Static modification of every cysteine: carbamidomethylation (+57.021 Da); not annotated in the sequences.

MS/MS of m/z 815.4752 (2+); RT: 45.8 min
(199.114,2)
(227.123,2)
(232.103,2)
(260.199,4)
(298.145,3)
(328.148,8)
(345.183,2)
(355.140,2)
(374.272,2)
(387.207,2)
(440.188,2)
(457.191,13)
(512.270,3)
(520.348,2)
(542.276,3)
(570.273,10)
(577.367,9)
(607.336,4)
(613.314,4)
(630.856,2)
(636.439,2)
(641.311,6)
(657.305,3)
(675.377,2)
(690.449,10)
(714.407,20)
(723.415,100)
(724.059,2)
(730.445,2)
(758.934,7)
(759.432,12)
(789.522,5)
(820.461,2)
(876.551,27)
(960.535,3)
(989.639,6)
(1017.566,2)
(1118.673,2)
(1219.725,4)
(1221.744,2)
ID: IAPETEISVLGFILK (0.99)
Chemical formula: C77H128N16O22; Calculated monoisotopic mass: 1628.9389 Da; Precursor mass error: -1.9 ppm; Residues the ladder does not order: P3-E4, F12-I13, L14-K15
Fragment annotation:
  260.199 y2
  328.148 int. PET
  457.191 int. PETE
  512.270 b5
  520.348 y4
  570.273 int. PETEI
  577.367 y5
  613.314 a6
  641.311 b6
  657.305 int. PETEIS
  690.449 y6
  714.407 y13-H2O++
  723.415 y13++
  758.934 y14++
  759.432 y14++ isotope
  789.522 y7
  876.551 y8
  989.639 y9
  1118.673 y10
  1219.725 y11

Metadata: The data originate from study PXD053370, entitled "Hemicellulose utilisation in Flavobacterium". Source species: Flavobacterium sp. F52. The sample: strain: DSM2064 (UW101); material: whole cells; medium: minimal A medium with xyloglucan. Peptides were produced with trypsin as the protease. Measured on Orbitrap Fusion.